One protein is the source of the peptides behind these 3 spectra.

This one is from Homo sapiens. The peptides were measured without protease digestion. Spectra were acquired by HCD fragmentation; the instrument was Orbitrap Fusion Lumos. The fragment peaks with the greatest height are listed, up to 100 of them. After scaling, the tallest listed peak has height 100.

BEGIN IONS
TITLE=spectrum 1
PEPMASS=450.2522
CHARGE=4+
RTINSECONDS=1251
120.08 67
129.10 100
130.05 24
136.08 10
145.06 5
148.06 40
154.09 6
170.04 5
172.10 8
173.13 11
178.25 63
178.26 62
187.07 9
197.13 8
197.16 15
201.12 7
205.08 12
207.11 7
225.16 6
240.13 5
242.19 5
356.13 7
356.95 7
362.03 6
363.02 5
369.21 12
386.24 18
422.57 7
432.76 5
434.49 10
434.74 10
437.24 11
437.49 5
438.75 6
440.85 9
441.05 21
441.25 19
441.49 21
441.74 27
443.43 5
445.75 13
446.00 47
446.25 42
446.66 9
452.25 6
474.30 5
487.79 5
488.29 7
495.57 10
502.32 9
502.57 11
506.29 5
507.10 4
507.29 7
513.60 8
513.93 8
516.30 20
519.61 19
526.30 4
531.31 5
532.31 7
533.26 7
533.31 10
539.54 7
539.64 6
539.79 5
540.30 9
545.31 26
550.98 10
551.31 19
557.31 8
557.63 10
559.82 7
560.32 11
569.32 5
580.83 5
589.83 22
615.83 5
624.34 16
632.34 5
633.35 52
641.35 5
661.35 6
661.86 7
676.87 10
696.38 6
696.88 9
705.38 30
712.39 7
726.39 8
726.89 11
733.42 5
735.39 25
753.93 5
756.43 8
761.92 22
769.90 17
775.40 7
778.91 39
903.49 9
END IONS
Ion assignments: 148.06 (y1 +E), 205.08 (y2 +G), 533.26 (y5 +KEA), 661.35 (y6 +K), 775.40 (y7 +N), 903.49 (y8 +K), 452.25 (y8++), 516.30 (y9++ +K), 589.83 (y10++ +F), 633.35 (y11++ +S), 422.57 (y11+++), 735.39 (y13++ +GF), 778.91 (y14++ +S), 519.61 (y14+++), 557.31 (y15+++ +L), 242.19 (b2 +KL), 386.24 (b4 +SG), 533.31 (b5 +F), 569.32 (b10++), 550.98 (b15+++), 130.05 (y1-H2O), 187.07 (y2-H2O), 507.29 (y9-H2O++), 580.83 (y10-H2O++), 624.34 (y11-H2O++), 726.39 (y13-H2O++), 769.90 (y14-H2O++), 225.16 (b2-NH3), 369.21 (b4-NH3), 560.32 (b10-H2O++), 445.75 (precursor-H2O++++), 446.00 (precursor-NH3++++), 145.06 (SG internal), 173.13 (LS-CO internal), 201.12 (LS internal), 120.08 (immonium F), 446.25 (precursor-NH3++++ isotope), 726.89 (y13-H2O++ isotope)
Possible sequences:
1. KLSGFSFKKNKKEAGE (99%)

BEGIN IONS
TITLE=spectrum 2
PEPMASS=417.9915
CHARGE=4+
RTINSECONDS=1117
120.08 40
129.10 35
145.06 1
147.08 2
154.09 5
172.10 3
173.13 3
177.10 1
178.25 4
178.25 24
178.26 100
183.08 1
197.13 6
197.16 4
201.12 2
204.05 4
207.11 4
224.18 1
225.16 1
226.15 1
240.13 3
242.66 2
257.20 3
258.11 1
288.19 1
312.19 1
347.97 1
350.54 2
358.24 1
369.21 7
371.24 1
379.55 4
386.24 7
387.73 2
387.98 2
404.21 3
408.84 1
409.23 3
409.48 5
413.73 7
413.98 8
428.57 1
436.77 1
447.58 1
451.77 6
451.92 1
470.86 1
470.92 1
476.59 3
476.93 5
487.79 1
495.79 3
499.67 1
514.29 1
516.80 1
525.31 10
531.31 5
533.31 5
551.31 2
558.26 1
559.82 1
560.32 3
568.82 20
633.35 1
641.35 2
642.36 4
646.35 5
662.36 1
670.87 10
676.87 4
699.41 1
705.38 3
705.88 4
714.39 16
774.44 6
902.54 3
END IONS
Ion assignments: 147.08 (y2 +AG), 404.21 (y4 +KE), 646.35 (y6 +NK), 774.44 (y7 +K), 387.73 (y7++), 902.54 (y8 +K), 451.77 (y8++), 525.31 (y9++ +F), 350.54 (y9+++), 568.82 (y10++ +S), 379.55 (y10+++), 642.36 (y11++ +F), 428.57 (y11+++), 670.87 (y12++ +G), 447.58 (y12+++), 714.39 (y13++ +S), 476.59 (y13+++), 514.29 (y14+++ +L), 386.24 (b4), 533.31 (b5 +F), 258.11 (y3-H2O), 516.80 (y9-NH3++), 559.82 (y10-H2O++), 633.35 (y11-H2O++), 662.36 (y12-NH3++), 705.38 (y13-H2O++), 705.88 (y13-NH3++), 224.18 (b2-H2O), 225.16 (b2-NH3), 312.19 (b3-NH3), 369.21 (b4-NH3), 560.32 (b10-H2O++), 358.24 (a4), 413.73 (precursor-NH3++++), 145.06 (SG internal), 173.13 (LS-CO internal), 201.12 (LS internal), 257.20 (KK internal), 371.24 (KKN internal), 120.08 (immonium F), 413.98 (precursor-NH3++++ isotope)
Possible sequences:
1. KLSGFSFKKNKKEAG (99%)

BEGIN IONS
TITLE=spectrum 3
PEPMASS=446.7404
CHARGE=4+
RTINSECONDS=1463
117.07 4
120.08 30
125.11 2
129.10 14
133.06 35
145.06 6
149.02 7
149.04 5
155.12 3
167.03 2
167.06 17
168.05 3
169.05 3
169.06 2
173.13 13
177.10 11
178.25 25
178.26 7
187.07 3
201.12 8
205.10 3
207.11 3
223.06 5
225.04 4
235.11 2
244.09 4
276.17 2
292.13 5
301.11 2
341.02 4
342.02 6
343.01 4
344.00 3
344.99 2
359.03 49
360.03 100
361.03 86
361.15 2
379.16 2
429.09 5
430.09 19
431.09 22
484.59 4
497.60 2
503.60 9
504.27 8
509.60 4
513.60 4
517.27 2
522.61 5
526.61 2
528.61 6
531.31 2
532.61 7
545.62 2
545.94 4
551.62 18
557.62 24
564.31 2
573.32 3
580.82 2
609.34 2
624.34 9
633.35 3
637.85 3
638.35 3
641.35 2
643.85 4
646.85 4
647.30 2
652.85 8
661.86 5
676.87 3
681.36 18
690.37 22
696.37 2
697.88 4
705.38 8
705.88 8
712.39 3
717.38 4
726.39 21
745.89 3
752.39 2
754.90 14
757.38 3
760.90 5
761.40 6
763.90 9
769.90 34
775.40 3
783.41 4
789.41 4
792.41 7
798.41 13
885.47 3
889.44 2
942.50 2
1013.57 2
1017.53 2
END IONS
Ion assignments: 133.06 (y2 +GG), 647.30 (y7), 775.40 (y8 +K), 889.44 (y9 +N), 1017.53 (y10 +K), 573.32 (y11++ +K), 646.85 (y12++ +F), 690.37 (y13++ +S), 763.90 (y14++ +F), 509.60 (y14+++), 792.41 (y15++ +G), 528.61 (y15+++), 557.62 (y16+++ +S), 201.12 (b2 +LS), 244.09 (y3-H2O), 301.11 (y4-H2O), 757.38 (y8-H2O), 564.31 (y11-H2O++), 637.85 (y12-H2O++), 681.36 (y13-H2O++), 754.90 (y14-H2O++), 783.41 (y15-H2O++), 173.13 (a2), 292.13 (SGF internal), 379.16 (SGFS internal), 120.08 (immonium F), 638.35 (y12-H2O++ isotope)
Possible sequences:
1. LSGFSFKKNKKEAGEGG (99%)

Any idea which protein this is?
Myristoylated alanine-rich C-kinase substrate (MARCKS, P29966).

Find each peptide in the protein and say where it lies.
KLSGFSFKKNKKEAG (165-179), KLSGFSFKKNKKEAGE (165-180), LSGFSFKKNKKEAGEGG (166-182).

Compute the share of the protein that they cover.
Coverage by residue: 18 of 332 (5%).